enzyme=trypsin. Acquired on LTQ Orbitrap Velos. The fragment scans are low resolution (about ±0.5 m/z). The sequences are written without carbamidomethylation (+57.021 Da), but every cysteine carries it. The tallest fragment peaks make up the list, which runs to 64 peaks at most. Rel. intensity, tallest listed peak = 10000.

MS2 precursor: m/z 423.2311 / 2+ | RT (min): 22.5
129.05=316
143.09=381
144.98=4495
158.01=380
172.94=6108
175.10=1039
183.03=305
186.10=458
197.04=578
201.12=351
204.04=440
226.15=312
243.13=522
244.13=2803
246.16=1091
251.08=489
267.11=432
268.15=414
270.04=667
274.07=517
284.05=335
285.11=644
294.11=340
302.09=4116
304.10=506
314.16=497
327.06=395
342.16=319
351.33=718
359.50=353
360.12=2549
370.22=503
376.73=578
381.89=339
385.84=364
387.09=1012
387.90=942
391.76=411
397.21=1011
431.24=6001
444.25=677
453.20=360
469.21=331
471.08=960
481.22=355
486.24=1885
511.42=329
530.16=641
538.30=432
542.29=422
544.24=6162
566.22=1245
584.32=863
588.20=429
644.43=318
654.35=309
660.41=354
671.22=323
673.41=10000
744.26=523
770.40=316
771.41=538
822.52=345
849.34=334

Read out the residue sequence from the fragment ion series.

The precursor has m/z 423.2311 and charge 2+, which gives a neutral mass of 844.448 Da.

Stepping through the y ions from the C-terminus, beginning from water plus a proton (19.018):
y1 175.10: +156.08 = R
y2 246.16: +71.06 = A
y3 360.12: +113.96 = N
y4 431.24: +71.12 = A
y5 544.24: +113.00 = L/I
y6 673.41: +129.17 = E
Difference between MH+ and the last y ion: 172.04 = tentatively A + T, or D + G, order unknown

b series, reading in from the N-terminus, initial value a proton (1.007):
b2 172.94: +171.93 = tentatively A + T, or D + G, order unknown
b3 302.09: +129.15 = E
b5 486.24: +184.15 = tentatively A + L/I, or P + S, order unknown
b7 671.22: +184.98 = tentatively A + N, or G + K/Q, order unknown
Between the last b ion and the whole peptide (MH+ - H2O): 156.22 = R

Partial sequence: [171.93 Da]ELANAR. L is written for L/I.

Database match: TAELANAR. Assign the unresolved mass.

171.93 Da is TA, whose residues add up to 172.085.
The peptide's calculated mass is 844.440 Da.

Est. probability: 0.99
Peak assignments: 673.41 = y6; 544.24 = y5; 172.94 = b2; 431.24 = y4; 144.98 = a2; 302.09 = b3; 360.12 = y3; 486.24 = b5; 246.16 = y2; 175.10 = y1; 397.21 = b4-H2O; 274.07 = a3; 284.05 = b3-H2O; 671.22 = b7; 342.16 = y3-H2O; 654.35 = b7-NH3